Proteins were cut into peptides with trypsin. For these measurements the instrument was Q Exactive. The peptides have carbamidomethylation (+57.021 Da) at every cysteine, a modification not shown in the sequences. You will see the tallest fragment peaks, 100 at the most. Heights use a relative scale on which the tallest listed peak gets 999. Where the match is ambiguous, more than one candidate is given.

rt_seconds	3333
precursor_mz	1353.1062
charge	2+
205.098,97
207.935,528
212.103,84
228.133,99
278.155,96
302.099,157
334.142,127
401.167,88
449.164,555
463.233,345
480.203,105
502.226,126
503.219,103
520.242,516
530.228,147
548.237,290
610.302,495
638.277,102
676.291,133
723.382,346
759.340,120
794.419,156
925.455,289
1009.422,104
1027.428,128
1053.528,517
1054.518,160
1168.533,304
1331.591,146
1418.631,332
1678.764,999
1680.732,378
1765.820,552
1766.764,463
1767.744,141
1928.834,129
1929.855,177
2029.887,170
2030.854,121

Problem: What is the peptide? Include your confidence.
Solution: FGEDVQTYSPYSYDGAMALFNAMK
Match probability: 99%

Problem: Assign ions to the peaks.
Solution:
| m/z | ion |
|---|---|
| 205.098 | b2 |
| 228.133 | VQ internal |
| 278.155 | y2 |
| 302.099 | GED internal |
| 334.142 | b3 |
| 401.167 | GEDV internal |
| 449.164 | b4 |
| 463.233 | y4 |
| 480.203 | QTYS internal |
| 530.228 | b5-H2O |
| 548.237 | b5 |
| 610.302 | y5 |
| 676.291 | b6 |
| 723.382 | y6 |
| 759.340 | b7-H2O |
| 794.419 | y7 |
| 925.455 | y8 |
| 1009.422 | b9-H2O |
| 1027.428 | b9 |
| 1053.528 | y10 |
| 1168.533 | y11 |
| 1331.591 | y12 |
| 1418.631 | y13 |
| 1678.764 | y15 |
| 1765.820 | y16 |
| 1928.834 | y17 |
| 2029.887 | y18 |

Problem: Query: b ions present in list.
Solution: b2, b3, b4, b5, b6 and b9.

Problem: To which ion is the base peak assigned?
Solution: What appears at m/z 1678.764 is y15, namely the last 15 residues (PYSYDGAMALFNAMK), charge 1+.